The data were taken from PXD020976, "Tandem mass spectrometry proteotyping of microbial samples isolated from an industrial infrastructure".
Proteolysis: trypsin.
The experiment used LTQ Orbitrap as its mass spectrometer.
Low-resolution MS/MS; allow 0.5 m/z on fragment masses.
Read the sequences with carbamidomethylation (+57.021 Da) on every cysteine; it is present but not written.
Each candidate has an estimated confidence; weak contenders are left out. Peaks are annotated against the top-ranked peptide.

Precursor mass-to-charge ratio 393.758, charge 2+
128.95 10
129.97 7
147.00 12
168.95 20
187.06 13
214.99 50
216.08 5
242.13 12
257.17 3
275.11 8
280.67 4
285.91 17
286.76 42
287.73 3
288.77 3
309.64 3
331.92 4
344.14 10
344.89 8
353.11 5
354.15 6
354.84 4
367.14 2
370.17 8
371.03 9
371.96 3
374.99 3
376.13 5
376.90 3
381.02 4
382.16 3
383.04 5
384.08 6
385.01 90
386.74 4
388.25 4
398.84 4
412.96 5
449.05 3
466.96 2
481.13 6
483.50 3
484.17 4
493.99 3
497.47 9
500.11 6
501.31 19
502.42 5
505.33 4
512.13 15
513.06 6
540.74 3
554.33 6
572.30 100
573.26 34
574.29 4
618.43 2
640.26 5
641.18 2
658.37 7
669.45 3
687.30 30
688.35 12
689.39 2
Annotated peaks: y5 572.30 | prec-18^2+ 385.01 | b2 214.99 | y5^2+ 286.76 | y5 iso1 573.26 | y6 687.30 | y4 501.31 | b3 285.91 | b5 512.13 | a2 187.06 | y6 iso1 688.35 | y1 147.00 | y6^2+ 344.14 | y1-18 128.95 | y2 275.11 | y3-18 370.17 | b5 iso1 513.06 | y4 iso1 502.42 | b6 640.26 | b4-18 381.02 | y3 388.25 | b6 iso1 641.18
ID: VDALIKK (prob. 99%)
Modified residues: none
Chemical formula: C36H67N9O10
Calculated monoisotopic mass: 785.5011 Da
Share of listed intensity explained: 71%
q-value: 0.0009